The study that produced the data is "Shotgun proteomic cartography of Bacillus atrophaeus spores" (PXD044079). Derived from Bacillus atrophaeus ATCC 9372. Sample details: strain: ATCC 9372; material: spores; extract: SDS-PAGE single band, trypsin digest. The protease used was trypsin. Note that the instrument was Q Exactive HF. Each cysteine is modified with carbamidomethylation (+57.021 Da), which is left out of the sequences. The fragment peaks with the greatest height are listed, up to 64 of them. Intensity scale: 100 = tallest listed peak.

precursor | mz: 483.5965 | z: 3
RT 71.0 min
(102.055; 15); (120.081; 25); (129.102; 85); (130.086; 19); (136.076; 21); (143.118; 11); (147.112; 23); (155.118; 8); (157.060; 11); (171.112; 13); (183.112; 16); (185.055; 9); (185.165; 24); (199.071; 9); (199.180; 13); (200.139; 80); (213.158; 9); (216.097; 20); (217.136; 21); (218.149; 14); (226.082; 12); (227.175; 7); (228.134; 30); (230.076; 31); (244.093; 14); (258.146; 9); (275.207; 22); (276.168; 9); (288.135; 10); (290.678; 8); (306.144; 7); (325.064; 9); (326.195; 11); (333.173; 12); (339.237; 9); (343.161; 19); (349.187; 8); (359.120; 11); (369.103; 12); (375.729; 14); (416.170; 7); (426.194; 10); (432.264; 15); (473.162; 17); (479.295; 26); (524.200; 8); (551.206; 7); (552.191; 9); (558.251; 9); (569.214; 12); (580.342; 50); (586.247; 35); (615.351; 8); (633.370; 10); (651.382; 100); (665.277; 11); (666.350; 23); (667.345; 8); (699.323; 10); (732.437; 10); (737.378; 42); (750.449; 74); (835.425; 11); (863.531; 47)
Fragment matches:
147.112 → y1 +K
275.207 → y2 +K
479.295 → y4 +GF
580.342 → y5 +T
290.678 → y5++
651.382 → y6 +A
326.195 → y6++
750.449 → y7 +V
375.729 → y7++
863.531 → y8 +L
432.264 → y8++
244.093 → b2 +NE
359.120 → b3 +D
473.162 → b4 +N
586.247 → b5 +I
699.323 → b6 +L
129.102 → y1-H2O
130.086 → y1-NH3
633.370 → y6-H2O
732.437 → y7-H2O
226.082 → b2-H2O
569.214 → b5-NH3
216.097 → a2
558.251 → a5
143.118 → VA-CO internal
171.112 → VA internal
185.165 → LV-CO internal
199.180 → IL-CO internal
200.139 → NI-CO internal
213.158 → LV internal
227.175 → IL internal
228.134 → NI internal
230.076 → DN internal
276.168 → FK internal
288.135 → TGF-H2O internal
306.144 → TGF internal
343.161 → DNI internal
102.055 → imm(E)
120.081 → imm(F)
Peptide: NEDNILVATGFKK (99%)
Mods: none
Formula: C64H105N17O21
Calculated mass: 1447.7671 Da
Mass error: +0.4 ppm
Backbone bonds with an ion: 10 of 12
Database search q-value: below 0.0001
Source protein: Rieske [2Fe-2S] oxygenase (BATR1942_02845, A0ABM5LUR7)
Location: 352-364